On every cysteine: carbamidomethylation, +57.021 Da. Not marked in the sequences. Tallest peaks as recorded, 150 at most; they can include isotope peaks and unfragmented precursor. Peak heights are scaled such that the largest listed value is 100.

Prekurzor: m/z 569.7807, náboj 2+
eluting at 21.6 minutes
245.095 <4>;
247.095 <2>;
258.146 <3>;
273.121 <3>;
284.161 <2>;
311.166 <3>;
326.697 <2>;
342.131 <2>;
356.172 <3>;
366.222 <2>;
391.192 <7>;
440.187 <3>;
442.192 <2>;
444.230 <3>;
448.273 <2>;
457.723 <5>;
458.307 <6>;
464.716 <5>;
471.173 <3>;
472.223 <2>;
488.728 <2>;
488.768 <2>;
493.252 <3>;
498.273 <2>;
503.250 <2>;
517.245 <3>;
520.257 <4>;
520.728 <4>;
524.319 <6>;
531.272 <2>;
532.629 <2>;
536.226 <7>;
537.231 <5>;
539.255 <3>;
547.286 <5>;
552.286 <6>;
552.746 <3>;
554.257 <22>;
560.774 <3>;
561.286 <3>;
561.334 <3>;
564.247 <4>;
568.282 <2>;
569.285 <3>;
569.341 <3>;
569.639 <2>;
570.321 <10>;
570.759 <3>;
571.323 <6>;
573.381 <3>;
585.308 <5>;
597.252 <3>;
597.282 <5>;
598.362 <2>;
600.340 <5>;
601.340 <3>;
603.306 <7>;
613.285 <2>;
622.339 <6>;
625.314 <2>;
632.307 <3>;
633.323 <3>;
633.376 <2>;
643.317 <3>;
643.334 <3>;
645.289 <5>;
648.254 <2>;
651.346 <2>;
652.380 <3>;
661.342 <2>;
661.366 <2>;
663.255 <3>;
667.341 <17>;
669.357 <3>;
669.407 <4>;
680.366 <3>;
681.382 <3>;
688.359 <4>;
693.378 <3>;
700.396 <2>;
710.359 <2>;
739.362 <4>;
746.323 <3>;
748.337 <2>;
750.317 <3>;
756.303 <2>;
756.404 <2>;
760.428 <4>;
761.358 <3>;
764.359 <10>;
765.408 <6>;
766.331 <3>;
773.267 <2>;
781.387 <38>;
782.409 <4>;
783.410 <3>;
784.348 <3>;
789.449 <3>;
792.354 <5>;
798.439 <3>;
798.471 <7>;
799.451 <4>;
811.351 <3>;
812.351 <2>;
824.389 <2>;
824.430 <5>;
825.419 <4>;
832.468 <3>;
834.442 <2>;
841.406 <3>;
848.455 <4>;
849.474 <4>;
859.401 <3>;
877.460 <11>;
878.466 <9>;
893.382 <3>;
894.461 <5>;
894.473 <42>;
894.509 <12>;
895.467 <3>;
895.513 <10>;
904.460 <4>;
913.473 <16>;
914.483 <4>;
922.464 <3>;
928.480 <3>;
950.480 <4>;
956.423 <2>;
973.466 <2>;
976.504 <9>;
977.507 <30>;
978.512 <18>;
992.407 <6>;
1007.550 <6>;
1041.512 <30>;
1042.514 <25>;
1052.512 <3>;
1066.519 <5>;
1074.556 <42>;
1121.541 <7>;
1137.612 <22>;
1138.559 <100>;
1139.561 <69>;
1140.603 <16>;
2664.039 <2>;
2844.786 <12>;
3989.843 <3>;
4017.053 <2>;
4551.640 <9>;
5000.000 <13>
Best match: PM[+15.9949]INLYTDR, 0.99
Monoisotopic mass: 1137.5488 Da
Share of listed intensity explained: 42%
Backbone bonds with an ion: 6 of 8
Precursor neutral mass: 1137.547 Da
Specificity: one end was not made by the enzyme
Residues the ladder does not order: T7-R9
Assignments: 245.10 = b2; 273.12 = y2-NH3; 391.19 = y3; 444.23 = a4; 472.22 = b4; 554.26 = y4; 560.77 = precursor-H2O++; 585.31 = b5; 667.34 = y5; 764.36 = y6-NH3; 781.39 = y6; 894.47 = y7; 977.51 = y8-CH4SO; 978.51 = y8-CH4SO M+1; 1041.51 = y8; 1042.51 = y8 M+1; 1138.56 = precursor; 1139.56 = precursor M+1

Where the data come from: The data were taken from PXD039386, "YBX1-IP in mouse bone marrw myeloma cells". The sample was sourced from Mus musculus. Cell lysis, YBX1 immunoprecipitation, SDS-PAGE, in-gel reduction (DTT), alkylation (iodoacetamide) and trypsin digestion, peptide extraction with acetonitrile/formic acid; LC-MS/MS on Q Exactive HF. Recorded for this sample: material: bone marrow myeloma cells; treatment: immunoprecipitation with anti-YBX1 antibody; extract: YBX1 immunoprecipitate, in-gel trypsin digest. Proteins were subjected to digestion with trypsin. Acquisition: CID on Q Exactive HF.